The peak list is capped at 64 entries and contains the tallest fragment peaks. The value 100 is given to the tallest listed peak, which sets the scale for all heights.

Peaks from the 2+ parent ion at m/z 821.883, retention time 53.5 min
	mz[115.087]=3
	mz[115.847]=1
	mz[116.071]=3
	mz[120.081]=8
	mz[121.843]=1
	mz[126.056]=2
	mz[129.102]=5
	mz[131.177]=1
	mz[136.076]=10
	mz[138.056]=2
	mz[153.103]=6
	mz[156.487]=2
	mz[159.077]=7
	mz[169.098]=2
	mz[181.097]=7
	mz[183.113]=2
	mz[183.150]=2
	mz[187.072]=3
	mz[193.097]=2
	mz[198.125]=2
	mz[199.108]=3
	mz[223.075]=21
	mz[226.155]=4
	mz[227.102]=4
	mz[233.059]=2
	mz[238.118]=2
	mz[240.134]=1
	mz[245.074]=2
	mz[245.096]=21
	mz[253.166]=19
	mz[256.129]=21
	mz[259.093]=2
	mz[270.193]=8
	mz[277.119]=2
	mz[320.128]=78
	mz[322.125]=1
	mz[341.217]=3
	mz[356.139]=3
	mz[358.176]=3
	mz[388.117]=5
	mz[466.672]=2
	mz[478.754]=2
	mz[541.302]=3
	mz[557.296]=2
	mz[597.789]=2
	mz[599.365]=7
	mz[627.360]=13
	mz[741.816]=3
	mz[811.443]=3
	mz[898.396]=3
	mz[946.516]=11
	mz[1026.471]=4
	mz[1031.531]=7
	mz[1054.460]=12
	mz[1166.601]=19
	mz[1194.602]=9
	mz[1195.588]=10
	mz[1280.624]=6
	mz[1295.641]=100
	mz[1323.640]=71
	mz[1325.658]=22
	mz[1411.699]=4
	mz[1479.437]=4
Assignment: IRPPYPSYGYEPM[+15.9949]G, near certain
Elemental formula: C76H107N17O22S
Theoretical neutral mass: 1641.7497 Da
Explained intensity: 72%
Bond coverage: 7 of 13
Species: Homo sapiens
What each peak is:
- 223.08: y_2+
- 320.13: y_3+
- 270.19: b_2+
- 627.36: b_5+
- 811.44: b_7+
- 1031.53: b_9+
- 1194.60: b_10+
- 1323.64: b_11+
- 159.08: y_2-CH4SO+
- 256.13: y_3-CH4SO+
- 253.17: b_2-NH3+
- 478.75: b_8-H2O++
- 599.37: a_5+
- 1166.60: a_10+
- 1295.64: a_11+
- 199.11: int(EP-CO)
- 227.10: int(EP)
- 245.10: int(PM[+15.9949])
- 358.18: int(PPY)
- 136.08: imm(Y)

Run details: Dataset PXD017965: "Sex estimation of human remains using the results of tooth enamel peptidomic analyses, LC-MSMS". The origin of the sample is Homo sapiens. Recorded for this sample: material: tooth enamel (archaeological remains). Protease treatment was omitted before the peptides were measured. The data come from Q Exactive.